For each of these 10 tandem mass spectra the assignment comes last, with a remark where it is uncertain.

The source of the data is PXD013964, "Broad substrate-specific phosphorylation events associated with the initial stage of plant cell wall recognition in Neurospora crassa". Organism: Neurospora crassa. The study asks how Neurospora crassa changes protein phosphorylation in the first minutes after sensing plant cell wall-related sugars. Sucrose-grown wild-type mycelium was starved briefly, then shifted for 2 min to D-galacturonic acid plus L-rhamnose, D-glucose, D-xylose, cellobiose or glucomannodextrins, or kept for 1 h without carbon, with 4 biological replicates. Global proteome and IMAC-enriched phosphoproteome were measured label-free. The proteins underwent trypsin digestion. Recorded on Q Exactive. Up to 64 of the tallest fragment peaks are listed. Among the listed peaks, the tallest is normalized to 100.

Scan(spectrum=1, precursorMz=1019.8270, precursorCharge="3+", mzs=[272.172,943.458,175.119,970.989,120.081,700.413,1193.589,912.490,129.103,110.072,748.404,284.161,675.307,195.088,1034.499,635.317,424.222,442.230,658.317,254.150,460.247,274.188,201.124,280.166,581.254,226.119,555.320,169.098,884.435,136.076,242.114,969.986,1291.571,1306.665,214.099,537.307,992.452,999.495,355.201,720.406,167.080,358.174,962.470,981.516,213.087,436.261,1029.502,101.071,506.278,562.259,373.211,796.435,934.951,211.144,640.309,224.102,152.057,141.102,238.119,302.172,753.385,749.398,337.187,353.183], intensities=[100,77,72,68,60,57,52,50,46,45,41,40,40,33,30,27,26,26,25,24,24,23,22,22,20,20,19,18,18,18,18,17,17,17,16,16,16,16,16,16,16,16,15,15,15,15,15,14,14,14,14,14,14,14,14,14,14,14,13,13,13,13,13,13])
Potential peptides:
  TSIASIASTIQPPDGVDLS[+79.9663]APAHETTGSPR at M+1 (confidence 0.50)
  TSIASIASTIQPPDGVDLSAPAHETTGS[+79.9663]PR at M+1 (confidence 0.15)
  TSIASIASTIQPPDGVDLSAPAHET[+79.9663]TGSPR at M+1 (confidence 0.15)
  TSIASIASTIQPPDGVDLSAPAHETT[+79.9663]GSPR at M+1 (confidence 0.05)
Annotation under the best match: imm(Q) (101.07); imm(H) (110.07); y1 (175.12); int. GSP (242.11); y2 (272.17); b3-H2O (284.16); b3 (302.17); b4-H2O (355.20); b4 (373.21); int. IQPP (436.26); b5-H2O (442.23); b5 (460.25); b6-H2O (555.32); y8 (884.44); y19-H3PO4 2+ (943.46); y19 2+ (992.45); y10-H2O (1034.50); y24-H3PO4 2+ (1193.59)

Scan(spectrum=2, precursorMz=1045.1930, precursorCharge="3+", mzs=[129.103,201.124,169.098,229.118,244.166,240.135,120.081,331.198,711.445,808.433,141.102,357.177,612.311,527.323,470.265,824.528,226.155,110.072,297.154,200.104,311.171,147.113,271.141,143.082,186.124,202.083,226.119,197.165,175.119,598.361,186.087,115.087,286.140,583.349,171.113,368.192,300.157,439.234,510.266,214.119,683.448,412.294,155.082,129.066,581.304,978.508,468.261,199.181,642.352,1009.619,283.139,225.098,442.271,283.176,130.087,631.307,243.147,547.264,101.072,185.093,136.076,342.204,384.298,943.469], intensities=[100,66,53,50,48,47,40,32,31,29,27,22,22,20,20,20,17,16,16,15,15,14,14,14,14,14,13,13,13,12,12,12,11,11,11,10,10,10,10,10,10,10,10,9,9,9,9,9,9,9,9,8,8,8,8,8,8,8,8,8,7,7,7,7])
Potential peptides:
  KLGLDAILGQSSTAVSNTDGKTS[+79.9663]PVGSHSPK at M+1 (confidence 0.85)
  KLGLDAILGQSSTAVSNTDGKT[+79.9663]SPVGSHSPK at M+1 (confidence 0.10)
Annotation under the best match: imm(Q) (101.07); imm(H) (110.07); y1-H2O (129.10); y1-NH3 (130.09); b3-H2O 2+ (141.10); y1 (147.11); y4-NH3 2+ (226.12); y2-H2O (226.16); y2 (244.17); int. GLD (286.14); int. LDA (300.16); y3 (331.20); int. GLDA (357.18); a4 (384.30); b4 (412.29); y9-H3PO4 2+ (439.23); y4 (468.26); b5 (527.32); b6 (598.36); y6 (612.31); y12 2+ (631.31); a7 (683.45); b7 (711.45); y8 (808.43); b8 (824.53); y10-H3PO4 (978.51); b10 (1009.62)

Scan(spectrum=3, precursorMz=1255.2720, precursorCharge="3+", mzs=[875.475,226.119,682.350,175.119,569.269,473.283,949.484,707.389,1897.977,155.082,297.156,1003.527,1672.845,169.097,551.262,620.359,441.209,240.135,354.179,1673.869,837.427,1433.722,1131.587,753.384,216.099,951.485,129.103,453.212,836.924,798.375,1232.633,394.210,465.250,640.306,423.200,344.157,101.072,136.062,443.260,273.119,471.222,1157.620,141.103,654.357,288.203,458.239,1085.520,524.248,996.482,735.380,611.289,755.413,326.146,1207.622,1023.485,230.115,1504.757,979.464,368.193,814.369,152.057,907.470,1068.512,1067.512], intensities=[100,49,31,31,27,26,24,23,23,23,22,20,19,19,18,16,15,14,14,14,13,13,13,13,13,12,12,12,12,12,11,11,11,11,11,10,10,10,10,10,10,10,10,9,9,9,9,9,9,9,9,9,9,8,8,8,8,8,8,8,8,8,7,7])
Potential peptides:
  TGSGS[+79.9663]VSANASIAPGAAGSQIPGAPAASNTQQPASFGQLR at M+2 (confidence 0.30)
  TGS[+79.9663]GSVSANASIAPGAAGSQIPGAPAASNTQQPASFGQLR at M+2 (confidence 0.20)
  TGSGSVS[+79.9663]ANASIAPGAAGSQIPGAPAASNTQQPASFGQLR at M+2 (confidence 0.15)
  T[+79.9663]GSGSVSANASIAPGAAGSQIPGAPAASNTQQPASFGQLR at M+2 (confidence 0.15)
  other (confidence 0.20)
Annotation under the best match: imm(Q) (101.07); y1 (175.12); int. AGS (216.10); int. APG (226.12); int. AAS (230.12); int. APA (240.14); int. SAN (273.12); y2 (288.20); int. QPA (297.16); int. NTQ-H2O (326.15); int. NTQ (344.16); int. QQP (354.18); int. PGAPA (394.21); int. PAASN (441.21); int. PGAPAA (465.25); b6-H3PO4 (471.22); y4 (473.28); y5 (620.36); y6 (707.39); b10-H3PO4 (814.37); y16 2+ (836.92); y16 2+ isotope (837.43); y8 (875.48); y19 2+ (949.48); y9 (1003.53); b13-H3PO4 (1085.52); y10 (1131.59); y11 (1232.63); y13 (1433.72); y14 (1504.76); y16 (1672.85); y19 (1897.98)

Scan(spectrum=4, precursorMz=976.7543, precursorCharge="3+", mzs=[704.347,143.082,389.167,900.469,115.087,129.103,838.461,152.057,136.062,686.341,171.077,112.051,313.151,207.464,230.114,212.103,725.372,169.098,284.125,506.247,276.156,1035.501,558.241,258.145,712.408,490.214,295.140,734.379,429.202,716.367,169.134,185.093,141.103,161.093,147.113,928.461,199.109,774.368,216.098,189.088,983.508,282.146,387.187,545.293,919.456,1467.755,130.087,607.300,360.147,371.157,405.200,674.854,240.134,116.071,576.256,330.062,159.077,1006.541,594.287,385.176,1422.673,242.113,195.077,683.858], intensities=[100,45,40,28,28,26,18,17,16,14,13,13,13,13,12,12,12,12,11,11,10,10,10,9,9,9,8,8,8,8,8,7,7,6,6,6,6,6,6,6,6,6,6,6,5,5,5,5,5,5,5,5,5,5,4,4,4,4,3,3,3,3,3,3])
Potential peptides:
  AASTNGSDSSATLKASTES[+79.9663]T[+79.9663]PVPTTEEK at M+1 (confidence 0.25)
  AASTNGSDSSATLKAST[+79.9663]EST[+79.9663]PVPTTEEK at M+1 (confidence 0.15)
  AASTNGSDSSATLKAS[+79.9663]TEST[+79.9663]PVPTTEEK at M+1 (confidence 0.15)
  AASTNGS[+79.9663]DSSATLKASTEST[+79.9663]PVPTTEEK at M+1 (confidence 0.10)
  other (confidence 0.35)
Annotation under the best match: a2 (115.09); y1-H2O (129.10); y1-NH3 (130.09); b2 (143.08); y1 (147.11); int. AS (159.08); int. ST-CO (161.09); int. ST-H2O (171.08); int. ST (189.09); int. PT (199.11); b3-H2O (212.10); int. TN (216.10); b3 (230.11); y2-H2O (258.15); y2 (276.16); b4-H2O (313.15); y3-H2O (387.19); int. ASTE (389.17); y3 (405.20); int. PTTE (429.20); y4 (506.25); int. PTTEE (558.24); y5 (607.30); y6-H2O (686.34); y6 (704.35); y8 (900.47); y9-H3PO4 (983.51)

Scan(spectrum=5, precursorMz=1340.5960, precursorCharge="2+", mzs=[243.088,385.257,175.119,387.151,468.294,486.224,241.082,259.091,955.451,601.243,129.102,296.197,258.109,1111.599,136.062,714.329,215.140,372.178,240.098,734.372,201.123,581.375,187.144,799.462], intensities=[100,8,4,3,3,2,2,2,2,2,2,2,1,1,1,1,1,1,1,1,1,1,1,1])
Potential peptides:
  VTIEESASSAVNGGS[+79.9663]PTNSMLT[+79.9663]PIR at M+2 (confidence 0.45)
  VTIEES[+79.9663]ASSAVNGGSPTNSMLT[+79.9663]PIR at M+2 (confidence 0.15)
  VTIEESAS[+79.9663]SAVNGGSPTNSMLT[+79.9663]PIR at M+2 (confidence 0.10)
  VTIEESASS[+79.9663]AVNGGSPTNSMLT[+79.9663]PIR at M+2 (confidence 0.10)
  other (confidence 0.20)
Annotation under the best match: y1 (175.12); b2 (201.12); b3-H2O (296.20); y3 (385.26); y4-H3PO4 (468.29); y5-H3PO4 (581.38); y7-H3PO4 (799.46); y10-H3PO4 (1111.60)

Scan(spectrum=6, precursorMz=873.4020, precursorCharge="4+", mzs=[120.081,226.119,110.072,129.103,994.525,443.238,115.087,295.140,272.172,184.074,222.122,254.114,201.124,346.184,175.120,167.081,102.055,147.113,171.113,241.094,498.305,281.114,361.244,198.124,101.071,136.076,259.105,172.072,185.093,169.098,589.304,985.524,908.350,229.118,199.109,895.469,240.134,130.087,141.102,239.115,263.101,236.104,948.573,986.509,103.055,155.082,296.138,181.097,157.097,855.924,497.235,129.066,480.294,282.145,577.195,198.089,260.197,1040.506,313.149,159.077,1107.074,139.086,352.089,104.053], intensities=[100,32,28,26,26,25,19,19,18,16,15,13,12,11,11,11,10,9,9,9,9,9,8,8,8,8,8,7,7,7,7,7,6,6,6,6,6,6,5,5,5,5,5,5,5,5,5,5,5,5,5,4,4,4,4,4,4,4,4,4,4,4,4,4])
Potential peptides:
  GNSMSSGSAFPSS[+79.9663]PQPTTASNSPFHHTLVHTIK at M+1 (confidence 0.25)
  GNSMS[+79.9663]SGSAFPSSPQPTTASNSPFHHTLVHTIK at M+1 (confidence 0.20)
  GNSMSS[+79.9663]GSAFPSSPQPTTASNSPFHHTLVHTIK at M+1 (confidence 0.20)
  GNSMSSGS[+79.9663]AFPSSPQPTTASNSPFHHTLVHTIK at M+1 (confidence 0.15)
  other (confidence 0.20)
Annotation under the best match: imm(Q) (101.07); imm(M) (104.05); imm(H) (110.07); imm(F) (120.08); y1-H2O (129.10); y1-NH3 (130.09); y1 (147.11); b2 (172.07); b3-H2O (241.09); b3 (259.11); y2 (260.20); int. PSS[+79.9663] (352.09); y3 (361.24); y4-H2O (480.29); y4 (498.31); y16 2+ (895.47); b10-H2O (908.35); y8 (948.57); y18-H2O 2+ (985.52); y18 2+ (994.53); y20 2+ (1107.07)

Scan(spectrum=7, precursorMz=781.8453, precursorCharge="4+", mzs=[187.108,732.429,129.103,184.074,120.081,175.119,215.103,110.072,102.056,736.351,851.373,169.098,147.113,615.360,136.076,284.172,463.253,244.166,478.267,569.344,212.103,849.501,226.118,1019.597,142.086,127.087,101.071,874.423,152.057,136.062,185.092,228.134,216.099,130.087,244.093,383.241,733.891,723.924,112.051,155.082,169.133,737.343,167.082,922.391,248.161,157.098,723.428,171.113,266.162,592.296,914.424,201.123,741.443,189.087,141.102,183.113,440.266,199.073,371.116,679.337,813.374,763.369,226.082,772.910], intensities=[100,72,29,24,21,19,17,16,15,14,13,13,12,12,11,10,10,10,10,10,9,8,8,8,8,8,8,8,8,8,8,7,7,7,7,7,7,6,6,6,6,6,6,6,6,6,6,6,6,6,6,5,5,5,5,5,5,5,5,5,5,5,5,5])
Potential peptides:
  VPSRVPSS[+79.9663]VGEEGDHTMINEADGSESQTK at M+1 (confidence 0.40)
  VPSRVPSSVGEEGDHT[+79.9663]MINEADGSESQTK at M+1 (confidence 0.25)
  VPSRVPS[+79.9663]SVGEEGDHTMINEADGSESQTK at M+1 (confidence 0.20)
  other (confidence 0.15)
Annotation under the best match: imm(Q) (101.07); imm(E) (102.06); imm(H) (110.07); y1-H2O (129.10); y1-NH3 (130.09); y1 (147.11); a2 (169.13); y2 (248.16); b4 (440.27); y4 (463.25); y5 (592.30); y6 (679.34); b7 (723.43); y7 (736.35); y8 (851.37); b17-H3PO4 2+ (874.42)

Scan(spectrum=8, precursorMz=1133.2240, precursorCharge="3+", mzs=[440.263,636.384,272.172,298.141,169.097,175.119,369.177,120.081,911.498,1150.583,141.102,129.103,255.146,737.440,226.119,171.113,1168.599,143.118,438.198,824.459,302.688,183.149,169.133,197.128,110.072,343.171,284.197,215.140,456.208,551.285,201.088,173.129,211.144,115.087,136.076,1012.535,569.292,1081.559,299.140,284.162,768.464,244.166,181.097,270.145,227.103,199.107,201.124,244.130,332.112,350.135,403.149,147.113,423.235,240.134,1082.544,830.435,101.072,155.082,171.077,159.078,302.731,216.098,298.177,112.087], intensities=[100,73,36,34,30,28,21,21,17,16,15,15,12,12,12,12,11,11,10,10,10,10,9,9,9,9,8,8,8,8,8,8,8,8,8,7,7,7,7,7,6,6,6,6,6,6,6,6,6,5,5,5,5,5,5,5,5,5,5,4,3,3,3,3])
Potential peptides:
  GIITDDAFDSITSLLPAEASLSS[+79.9663]TSSTPVPAPR at M+1 (confidence 0.50)
  GIITDDAFDSITSLLPAEASLS[+79.9663]STSSTPVPAPR at M+1 (confidence 0.20)
  GIITDDAFDSITSLLPAEAS[+79.9663]LSSTSSTPVPAPR at M+1 (confidence 0.05)
  other (confidence 0.25)
Annotation under the best match: imm(R-NH3) (112.09); imm(F) (120.08); int. PA-CO (141.10); a2 (143.12); int. AS (159.08); int. PA (169.10); int. PV-CO (169.13); b2 (171.11); int. SI-CO (173.13); y1 (175.12); int. TP-H2O (181.10); int. LP-CO (183.15); int. PV (197.13); int. TP (199.11); int. AE (201.09); int. SI (201.12); int. LP (211.14); int. IT (215.14); y2-NH3 (255.15); y2 (272.17); b3 (284.20); int. PAE (298.14); int. TPV (298.18); int. TDD (332.11); int. FDS (350.14); int. PAEA (369.18); int. TDDA (403.15); y4-NH3 (423.24); y4 (440.26); int. PAEAS (456.21); int. PAEASL (569.29); y6 (636.38); y8 (824.46); y9 (911.50); y10 (1012.54); y11-H3PO4 (1081.56); y12-H3PO4 (1168.60)

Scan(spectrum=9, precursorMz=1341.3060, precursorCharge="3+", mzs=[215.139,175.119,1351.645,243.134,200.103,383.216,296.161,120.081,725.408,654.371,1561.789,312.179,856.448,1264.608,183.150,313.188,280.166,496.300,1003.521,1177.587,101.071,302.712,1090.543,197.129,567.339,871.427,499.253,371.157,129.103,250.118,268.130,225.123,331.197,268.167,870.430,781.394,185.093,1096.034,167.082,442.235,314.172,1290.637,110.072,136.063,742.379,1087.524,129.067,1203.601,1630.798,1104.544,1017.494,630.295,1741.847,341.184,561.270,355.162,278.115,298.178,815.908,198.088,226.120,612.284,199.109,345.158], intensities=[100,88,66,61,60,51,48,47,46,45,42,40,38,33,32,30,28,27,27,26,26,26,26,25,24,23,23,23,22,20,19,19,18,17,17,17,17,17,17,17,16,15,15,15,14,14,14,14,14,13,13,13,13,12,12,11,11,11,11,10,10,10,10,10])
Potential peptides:
  EIAQPTGDKTAAQFSVSPSTFQS[+79.9663]PISSSSFMASALAHR at M+2 (confidence 0.95)
Annotation: imm(Q) (101.07); imm(H) (110.07); imm(F) (120.08); int. SP-H2O (167.08); y1 (175.12); int. SP (185.09); int. PT (199.11); int. AQ (200.10); a2 (215.14); b2-H2O (225.12); int. QP (226.12); b2 (243.13); int. PIS-H2O (280.17); b3-H2O (296.16); int. PIS (298.18); y2 (312.18); int. IAQ (313.19); b3 (314.17); int. PTGD (371.16); y3 (383.22); b4 (442.24); y4 (496.30); int. PTGDK (499.25); int. PSTFQ (561.27); y5 (567.34); y6 (654.37); y7 (725.41); y15 2+ (781.39); y16-H3PO4 2+ (815.91); y8 (856.45); y9 (1003.52); y10 (1090.54); y21-H3PO4 2+ (1096.03); y11 (1177.59); y12 (1264.61); y13 (1351.65); y15 (1561.79); y16-H3PO4 (1630.80)

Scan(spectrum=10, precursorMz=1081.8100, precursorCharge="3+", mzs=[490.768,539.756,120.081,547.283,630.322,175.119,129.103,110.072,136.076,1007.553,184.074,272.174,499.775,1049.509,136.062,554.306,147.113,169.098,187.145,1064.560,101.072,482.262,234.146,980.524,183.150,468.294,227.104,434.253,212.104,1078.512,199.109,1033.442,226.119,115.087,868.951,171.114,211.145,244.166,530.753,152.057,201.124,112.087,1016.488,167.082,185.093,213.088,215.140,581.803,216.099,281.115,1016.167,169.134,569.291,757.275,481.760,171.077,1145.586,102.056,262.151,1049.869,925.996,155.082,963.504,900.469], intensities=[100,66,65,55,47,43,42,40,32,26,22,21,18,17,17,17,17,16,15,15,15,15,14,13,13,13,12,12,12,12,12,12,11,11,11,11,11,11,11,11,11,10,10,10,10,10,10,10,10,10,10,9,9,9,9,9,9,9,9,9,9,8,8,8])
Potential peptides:
  M[+15.9949]NGDHWYLYITSPTSSLT[+79.9663]PPRT[+79.9663]PTSSR at M+2 (confidence 0.20)
  M[+15.9949]NGDHWYLYITS[+79.9663]PTSSLTPPRT[+79.9663]PTSSR at M+2 (confidence 0.10)
  M[+15.9949]NGDHWY[+79.9663]LYITSPTSSLTPPRT[+79.9663]PTSSR at M+2 (confidence 0.05)
  M[+15.9949]NGDHWYLYITSPTSS[+79.9663]LTPPRT[+79.9663]PTSSR at M+2 (confidence 0.05)
  other (confidence 0.60)
Annotation under the best match: imm(H) (110.07); imm(R-NH3) (112.09); imm(Y) (136.08); y1 (175.12); y2 (262.15); y9-H3PO4 2+ (490.77); y9-H2O 2+ (530.75); y9 2+ (539.76); y5 (547.28); y6-H3PO4 (630.32); b6 (757.28); y9-H3PO4 (980.52); y9 (1078.51)